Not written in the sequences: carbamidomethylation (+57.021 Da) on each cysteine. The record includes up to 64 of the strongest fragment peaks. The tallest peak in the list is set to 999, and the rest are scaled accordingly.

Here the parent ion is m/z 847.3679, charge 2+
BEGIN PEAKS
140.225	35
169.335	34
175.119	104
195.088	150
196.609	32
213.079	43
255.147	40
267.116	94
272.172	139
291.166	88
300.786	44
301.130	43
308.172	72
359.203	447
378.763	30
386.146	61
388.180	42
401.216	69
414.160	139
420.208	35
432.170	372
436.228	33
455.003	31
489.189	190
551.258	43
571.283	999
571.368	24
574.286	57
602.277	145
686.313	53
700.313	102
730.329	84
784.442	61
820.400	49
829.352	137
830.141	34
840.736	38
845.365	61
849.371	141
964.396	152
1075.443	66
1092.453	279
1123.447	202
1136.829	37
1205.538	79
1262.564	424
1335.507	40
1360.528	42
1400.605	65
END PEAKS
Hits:
* MYHGIQDYDPDSPR (confidence 99%)
Modifications: none
Elemental formula: C73H104N20O25S
Precursor error: +0.6 ppm
Matched intensity: 80%
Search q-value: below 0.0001
Source protein: Phytanoyl-CoA dioxygenase, peroxisomal (Phyh, P57093)
Protein positions: 232-245
Order taken from the database: M1-Y2, P10-D11
Assignments: y1 = 175.119 | internal HG = 195.088 | y2-NH3 = 255.147 | a2 = 267.116 | y2 = 272.172 | internal YH = 301.130 | internal HGI = 308.172 | y3 = 359.203 | b3-H2O = 414.160 | b3 = 432.170 | internal HGIQ = 436.228 | b4 = 489.189 | y5 = 571.283 | b5 = 602.277 | y6 = 686.313 | y12 2+ = 700.313 | b6 = 730.329 | b7 = 845.365 | y7 = 849.371 | y8 = 964.396 | y9-NH3 = 1075.443 | y9 = 1092.453 | b9 = 1123.447 | y10 = 1205.538 | y11 = 1262.564 | b11 = 1335.507

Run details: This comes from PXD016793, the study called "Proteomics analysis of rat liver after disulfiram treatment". The sample is from Rattus norvegicus. Recorded for this sample: strain: Sprague-Dawley; material: liver; treatment: disulfiram; dose: 100 mg/kg body weight; medium: standard diet; time: 12 weeks. Cleavage enzyme: trypsin. Spectra from Q Exactive, fragmentation method HCD.